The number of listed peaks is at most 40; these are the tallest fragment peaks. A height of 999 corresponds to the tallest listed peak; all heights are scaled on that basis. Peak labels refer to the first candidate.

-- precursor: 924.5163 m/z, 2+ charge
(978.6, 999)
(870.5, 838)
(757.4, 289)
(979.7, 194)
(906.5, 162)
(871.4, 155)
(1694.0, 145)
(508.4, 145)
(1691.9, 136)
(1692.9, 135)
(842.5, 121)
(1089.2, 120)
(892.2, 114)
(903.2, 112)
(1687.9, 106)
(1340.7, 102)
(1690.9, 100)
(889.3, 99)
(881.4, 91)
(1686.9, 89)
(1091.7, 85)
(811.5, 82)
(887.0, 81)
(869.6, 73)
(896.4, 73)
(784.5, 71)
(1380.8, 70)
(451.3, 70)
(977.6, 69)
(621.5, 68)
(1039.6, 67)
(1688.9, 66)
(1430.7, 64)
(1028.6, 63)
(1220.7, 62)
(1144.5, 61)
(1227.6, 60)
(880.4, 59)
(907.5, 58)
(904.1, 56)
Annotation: 451.3 -> y1 +K[TMTpro]; 508.4 -> y2 +G; 621.5 -> y3 +L; 784.5 -> y4 +Y; 881.4 -> y5 +P; 978.6 -> y6 +P; 1091.7 -> y7 +L; 1220.7 -> y8 +E; 1380.8 -> y9 +C[Carbamidomethyl]; 757.4 -> b3 +[TMTpro]-YC[Carbamidomethyl]E; 870.5 -> b4 +L; 1227.6 -> b7 +PPY; 1340.7 -> b8 +L; 842.5 -> a4; 871.4 -> b4+i; 979.7 -> y6+i
Peptide candidates:
#1 [TMTpro]-YC[Carbamidomethyl]ELPPYLGK[TMTpro], probability 99%
Mods: a TMTpro tag on the N-terminus, carbamidomethylation on C2 and a TMTpro tag on K10 | Calculated monoisotopic mass: 1847.0148 Da | Matched intensity: 61% | Bond coverage: 9 of 9 | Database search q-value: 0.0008 | Protein match: Lysophospholipase D GDPD1 (GDPD1, Q8N9F7) | Residues: 106-115 | Species: Homo sapiens | Measured neutral mass: 1847.018 Da

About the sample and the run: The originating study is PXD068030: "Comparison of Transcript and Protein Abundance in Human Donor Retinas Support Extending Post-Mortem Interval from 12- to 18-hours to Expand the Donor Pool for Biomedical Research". The material is from Homo sapiens. The sample: material: retina (macular punch inferior to fovea); mixed in multiplex: post-mortem interval 12 h and 18 h, 7 donors; fraction: high pH fraction 30% acetonitrile. Digestion was done with trypsin. Acquired on Orbitrap Eclipse with CID. The fragment scans are low resolution (about ±0.5 m/z).